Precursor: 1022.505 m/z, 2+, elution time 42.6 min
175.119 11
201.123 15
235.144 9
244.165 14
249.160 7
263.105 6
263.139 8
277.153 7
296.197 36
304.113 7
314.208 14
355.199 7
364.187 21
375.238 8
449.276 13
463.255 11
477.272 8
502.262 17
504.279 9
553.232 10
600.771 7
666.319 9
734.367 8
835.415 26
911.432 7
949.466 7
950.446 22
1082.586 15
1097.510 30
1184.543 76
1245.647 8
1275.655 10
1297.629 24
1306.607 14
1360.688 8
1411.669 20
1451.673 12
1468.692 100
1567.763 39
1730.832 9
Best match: ISLYVGNLSFDTTEESLR
Match confidence: 90%
Modifications: none; Backbone bonds with an ion: 14 of 17; Order not shown by the fragments: I1-S2, T13-E14, S16-L17
Peak labels:
175.119 11 y1
201.123 15 b2
235.144 9 internal YV-CO
244.165 14 none
249.160 7 internal LY-CO
263.105 6 none
263.139 8 internal YV
277.153 7 internal LY
296.197 36 b3-H2O
304.113 7 none
314.208 14 b3
355.199 7 none
364.187 21 internal SLY
375.238 8 y3
449.276 13 a4
463.255 11 internal SLYV
477.272 8 b4
502.262 17 none
504.279 9 y4
553.232 10 none
600.771 7 none
666.319 9 none
734.367 8 y6
835.415 26 y7
911.432 7 none
949.466 7 none
950.446 22 y8
1082.586 15 none
1097.510 30 y9
1184.543 76 y10
1245.647 8 none
1275.655 10 none
1297.629 24 y11
1306.607 14 none
1360.688 8 none
1411.669 20 y12
1451.673 12 y13-NH3
1468.692 100 y13
1567.763 39 y14
1730.832 9 y15

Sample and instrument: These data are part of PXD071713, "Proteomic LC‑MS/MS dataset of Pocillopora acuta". organism=Pocillopora acuta. Recorded for this sample: material: whole larvae (pool of 10); time: planula larva. The digestion used trypsin. Instrument used: Q Exactive HF. Fragmentation used: HCD.